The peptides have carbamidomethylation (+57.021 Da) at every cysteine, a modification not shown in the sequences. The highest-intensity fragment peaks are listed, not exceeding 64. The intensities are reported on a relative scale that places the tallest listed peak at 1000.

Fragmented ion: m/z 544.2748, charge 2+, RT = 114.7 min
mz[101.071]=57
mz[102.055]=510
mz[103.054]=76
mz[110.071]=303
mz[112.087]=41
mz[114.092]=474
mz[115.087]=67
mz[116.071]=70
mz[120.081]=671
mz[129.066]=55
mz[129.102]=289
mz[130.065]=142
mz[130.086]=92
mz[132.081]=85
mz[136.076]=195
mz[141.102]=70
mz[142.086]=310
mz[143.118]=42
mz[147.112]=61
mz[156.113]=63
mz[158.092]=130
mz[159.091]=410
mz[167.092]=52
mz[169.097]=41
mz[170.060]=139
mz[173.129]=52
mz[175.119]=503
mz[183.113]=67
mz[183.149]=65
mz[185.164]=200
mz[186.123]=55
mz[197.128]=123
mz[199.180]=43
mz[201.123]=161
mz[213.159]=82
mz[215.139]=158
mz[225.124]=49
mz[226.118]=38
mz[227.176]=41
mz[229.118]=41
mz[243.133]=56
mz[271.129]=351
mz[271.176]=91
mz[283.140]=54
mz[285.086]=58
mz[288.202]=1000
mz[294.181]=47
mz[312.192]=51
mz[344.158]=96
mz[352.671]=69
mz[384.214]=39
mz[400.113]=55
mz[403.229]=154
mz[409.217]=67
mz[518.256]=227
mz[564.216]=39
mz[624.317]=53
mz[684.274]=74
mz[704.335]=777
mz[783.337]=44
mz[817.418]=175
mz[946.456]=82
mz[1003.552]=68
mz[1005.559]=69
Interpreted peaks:
y1 +R: 175.119
y2 +L: 288.202
y3 +D: 403.229
y4 +D: 518.256
y5 +W: 704.335
y5++: 352.671
y6 +I: 817.418
y6++: 409.217
y7 +E: 946.456
b1 +[+42.0106]-V: 142.086
b2 +E: 271.129
b3 +I: 384.214
y1-NH3: 158.092
y2-NH3: 271.176
y5-NH3++: 344.158
a1: 114.092
a2: 243.133
internal DL-CO: 201.123
internal DL: 229.118
imm E: 102.055
imm R-NH3: 112.087
imm W: 159.091
Best hit: [+42.0106]-VEIWDDLR
P(correct): 0.99
Molecular formula: C49H74N12O16
Bond coverage: 7 of 7
Protein: Golgi SNAP receptor complex member 1 (Bma-gos-28, A0A4E9F2X5)
Location: 32-39
Organism: Brugia malayi
Measured neutral mass: 1086.535 Da

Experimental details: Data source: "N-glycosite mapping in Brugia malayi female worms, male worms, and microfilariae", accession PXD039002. In terms of species, the sample is from Brugia malayi. Conditions of this sample: material: microfilariae; time: microfilariae; treatment: PNGase F deglycosylation in 18O water; extract: total tryptic peptides (no enrichment). Protease for the digest: trypsin. Spectra were recorded on Q Exactive using HCD fragmentation.